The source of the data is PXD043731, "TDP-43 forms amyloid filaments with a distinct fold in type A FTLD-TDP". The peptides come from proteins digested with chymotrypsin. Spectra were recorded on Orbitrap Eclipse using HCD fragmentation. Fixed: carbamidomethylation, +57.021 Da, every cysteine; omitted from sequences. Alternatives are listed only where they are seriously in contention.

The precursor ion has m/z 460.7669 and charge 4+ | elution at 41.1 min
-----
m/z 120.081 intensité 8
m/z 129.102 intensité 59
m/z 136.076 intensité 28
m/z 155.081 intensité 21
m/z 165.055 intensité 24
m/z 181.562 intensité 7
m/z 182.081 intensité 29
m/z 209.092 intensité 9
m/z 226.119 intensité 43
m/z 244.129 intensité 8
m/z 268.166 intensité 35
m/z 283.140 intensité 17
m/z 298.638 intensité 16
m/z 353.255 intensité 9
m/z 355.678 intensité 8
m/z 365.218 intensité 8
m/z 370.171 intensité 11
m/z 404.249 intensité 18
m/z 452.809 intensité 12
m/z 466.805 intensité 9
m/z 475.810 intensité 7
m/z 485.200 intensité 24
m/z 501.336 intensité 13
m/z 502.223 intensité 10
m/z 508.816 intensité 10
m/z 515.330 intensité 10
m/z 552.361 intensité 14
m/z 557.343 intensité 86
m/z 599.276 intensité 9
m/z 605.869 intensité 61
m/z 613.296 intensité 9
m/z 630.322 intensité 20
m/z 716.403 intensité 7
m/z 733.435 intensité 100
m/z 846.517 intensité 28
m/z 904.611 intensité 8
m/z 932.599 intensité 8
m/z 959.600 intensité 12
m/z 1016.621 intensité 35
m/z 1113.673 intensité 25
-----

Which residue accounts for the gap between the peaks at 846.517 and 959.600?
Peak-to-peak difference 113.083; matches leucine or isoleucine (L/I), residue mass 113.084.

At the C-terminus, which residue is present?
Y = tyrosine.

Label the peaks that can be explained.
182.081 is y1 +Y, 733.435 is y6, 846.517 is y7 +L, 959.600 is y8 +L, 1016.621 is y9 +G, 508.816 is y9++, 1113.673 is y10 +P, 557.343 is y10++, 605.869 is y11++ +P, 404.249 is y11+++, 244.129 is b2 +KD, 502.223 is b5 +SGN, 630.322 is b6 +K, 716.403 is y6-NH3, 226.119 is b2-H2O, 370.171 is b4-H2O, 485.200 is b5-NH3, 613.296 is b6-NH3, 355.678 is b7-NH3++, 155.081 is PG internal, 268.166 is PGL internal, 365.218 is PPGL internal, 552.361 is PRKGL internal, 136.076 is immonium Y

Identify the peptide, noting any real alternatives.
KDSGNKPPGLLPRKGLY
Probability: 0.99
Alternative assignments: -